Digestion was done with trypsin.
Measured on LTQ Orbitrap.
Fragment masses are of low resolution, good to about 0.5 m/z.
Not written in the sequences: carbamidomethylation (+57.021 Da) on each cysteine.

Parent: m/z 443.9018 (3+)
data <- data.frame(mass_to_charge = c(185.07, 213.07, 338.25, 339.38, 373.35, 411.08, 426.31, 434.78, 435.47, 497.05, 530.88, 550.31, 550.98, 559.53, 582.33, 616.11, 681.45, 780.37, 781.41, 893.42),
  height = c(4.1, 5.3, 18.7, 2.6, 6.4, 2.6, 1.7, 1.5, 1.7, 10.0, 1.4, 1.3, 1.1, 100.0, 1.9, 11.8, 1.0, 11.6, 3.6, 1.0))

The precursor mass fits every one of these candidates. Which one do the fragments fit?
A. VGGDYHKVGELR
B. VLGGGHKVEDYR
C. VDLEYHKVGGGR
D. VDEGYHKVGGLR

The answer is B, VLGGGHKVEDYR. Matches among the b and y ions: 1 for A, 8 for B, 1 for C and 1 for D.

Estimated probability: 99%
Fragment matches: 338.25 [y2] | 582.33 [y4] | 559.53 [y10++] | 373.35 [y10+++] | 616.11 [y11++] | 411.08 [y11+++] | 213.07 [b2] | 497.05 [b10++] | 185.07 [a2]